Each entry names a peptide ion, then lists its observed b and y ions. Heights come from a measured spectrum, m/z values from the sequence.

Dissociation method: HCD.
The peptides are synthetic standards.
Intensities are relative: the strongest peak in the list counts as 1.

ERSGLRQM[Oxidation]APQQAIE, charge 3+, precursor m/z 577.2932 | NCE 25
mz 148.06 intensity 0.168 y1
mz 261.14 intensity 0.160 y2
mz 332.18 intensity 0.011 y3
mz 460.24 intensity 0.008 y4
mz 487.75 intensity 0.008 b8^2+
mz 523.26 intensity 0.096 b9^2+
mz 571.79 intensity 0.004 b10^2+
mz 635.82 intensity 0.212 b11^2+
mz 685.35 intensity 0.005 y6
mz 699.85 intensity 0.317 b12^2+
mz 735.37 intensity 1.000 b13^2+
mz 791.91 intensity 0.255 b14^2+

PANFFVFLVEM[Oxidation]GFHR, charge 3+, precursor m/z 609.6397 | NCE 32
mz 169.10 intensity 0.350 b2
mz 175.12 intensity 0.273 y1
mz 258.64 intensity 0.019 y4^2+
mz 283.14 intensity 0.396 b3
mz 312.18 intensity 0.178 y2
mz 332.16 intensity 0.101 y5^2+
mz 396.68 intensity 0.104 y6^2+
mz 430.21 intensity 0.252 b4
mz 446.21 intensity 0.098 y7^2+
mz 459.25 intensity 0.090 y3
mz 502.75 intensity 0.115 y8^2+
mz 516.27 intensity 0.489 y4
mz 576.29 intensity 0.188 y9^2+
mz 577.28 intensity 0.394 b5
mz 625.82 intensity 0.107 y10^2+
mz 663.30 intensity 0.415 y5
mz 676.35 intensity 0.761 b6
mz 699.36 intensity 0.120 y11^2+
mz 772.89 intensity 0.075 y12^2+
mz 792.35 intensity 1.000 y6
mz 823.41 intensity 0.604 b7
mz 829.91 intensity 0.089 y13^2+
mz 865.43 intensity 0.128 y14^2+
mz 891.41 intensity 0.781 y7
mz 936.50 intensity 0.194 b8
mz 1004.50 intensity 0.385 y8
mz 1151.57 intensity 0.377 y9
mz 1250.64 intensity 0.124 y10
mz 1397.70 intensity 0.028 y11

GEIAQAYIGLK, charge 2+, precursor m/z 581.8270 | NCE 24
mz 147.11 intensity 0.090 y1
mz 187.07 intensity 0.308 b2
mz 260.20 intensity 0.025 y2
mz 300.16 intensity 0.428 b3
mz 317.22 intensity 0.175 y3
mz 371.19 intensity 0.194 b4
mz 396.73 intensity 0.070 y7^2+
mz 430.30 intensity 0.077 y4
mz 432.25 intensity 0.056 y8^2+
mz 488.79 intensity 0.339 y9^2+
mz 499.25 intensity 0.046 b5
mz 553.32 intensity 0.012 y10^2+
mz 570.29 intensity 0.043 b6
mz 593.37 intensity 0.177 y5
mz 664.40 intensity 0.445 y6
mz 733.35 intensity 0.041 b7
mz 792.46 intensity 0.671 y7
mz 863.50 intensity 1.000 y8
mz 903.46 intensity 0.015 b9
mz 976.58 intensity 0.229 y9
mz 1016.54 intensity 0.024 b10

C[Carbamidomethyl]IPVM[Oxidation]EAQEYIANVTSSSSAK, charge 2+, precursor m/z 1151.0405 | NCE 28
mz 274.12 intensity 0.103 b2
mz 392.21 intensity 0.019 y4
mz 470.24 intensity 0.020 b4
mz 479.25 intensity 0.030 y5
mz 566.28 intensity 0.074 y6
mz 667.33 intensity 0.144 y7
mz 766.39 intensity 0.056 y8
mz 880.44 intensity 0.141 y9
mz 916.42 intensity 0.026 y17^2+
mz 951.47 intensity 0.289 y10
mz 1014.48 intensity 1.000 y19^2+
mz 1064.56 intensity 0.147 y11
mz 1227.62 intensity 0.153 y12
mz 1356.66 intensity 0.106 y13
mz 1484.72 intensity 0.090 y14
mz 1555.76 intensity 0.057 y15
mz 1684.80 intensity 0.026 y16

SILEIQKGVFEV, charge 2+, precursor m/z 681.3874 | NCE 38
mz 118.09 intensity 0.176 y1
mz 201.12 intensity 1.000 b2
mz 247.13 intensity 0.045 y2
mz 314.21 intensity 0.321 b3
mz 394.20 intensity 0.046 y3
mz 443.25 intensity 0.316 b4
mz 678.38 intensity 0.259 y6
mz 684.39 intensity 0.022 b6
mz 806.44 intensity 0.070 y7
mz 869.51 intensity 0.187 b8
mz 919.52 intensity 0.096 y8
mz 968.58 intensity 0.116 b9
mz 1048.57 intensity 0.064 y9
mz 1161.65 intensity 0.038 y10

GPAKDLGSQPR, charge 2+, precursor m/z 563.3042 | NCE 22
mz 155.08 intensity 0.079 b2
mz 226.12 intensity 0.215 b3
mz 272.17 intensity 0.185 y2
mz 354.21 intensity 0.294 b4
mz 400.23 intensity 0.082 y3
mz 450.75 intensity 0.423 y8^2+
mz 469.24 intensity 0.349 b5
mz 487.26 intensity 0.077 y4
mz 534.79 intensity 0.055 y10^2+
mz 544.28 intensity 0.490 y5
mz 582.32 intensity 0.265 b6
mz 639.35 intensity 0.068 b7
mz 657.37 intensity 0.463 y6
mz 772.39 intensity 1.000 y7
mz 854.44 intensity 0.187 b9
mz 900.49 intensity 0.166 y8
mz 971.53 intensity 0.051 y9

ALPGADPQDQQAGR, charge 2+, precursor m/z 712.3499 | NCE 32
mz 175.12 intensity 0.014 y1
mz 185.13 intensity 0.035 b2
mz 232.14 intensity 0.034 y2
mz 282.18 intensity 0.003 b3
mz 303.18 intensity 0.038 y3
mz 339.20 intensity 0.006 b4
mz 401.69 intensity 0.003 y7^2+
mz 410.24 intensity 0.009 b5
mz 431.24 intensity 0.030 y4
mz 450.22 intensity 0.157 y8^2+
mz 507.73 intensity 0.026 y9^2+
mz 525.27 intensity 0.002 b6
mz 559.29 intensity 0.138 y5
mz 571.76 intensity 0.007 y11^2+
mz 620.29 intensity 1.000 y12^2+
mz 674.32 intensity 0.064 y6
mz 676.83 intensity 0.015 y13^2+
mz 802.38 intensity 0.032 y7
mz 899.43 intensity 0.831 y8
mz 1014.46 intensity 0.088 y9
mz 1085.50 intensity 0.043 y10
mz 1142.52 intensity 0.089 y11
mz 1239.57 intensity 0.086 y12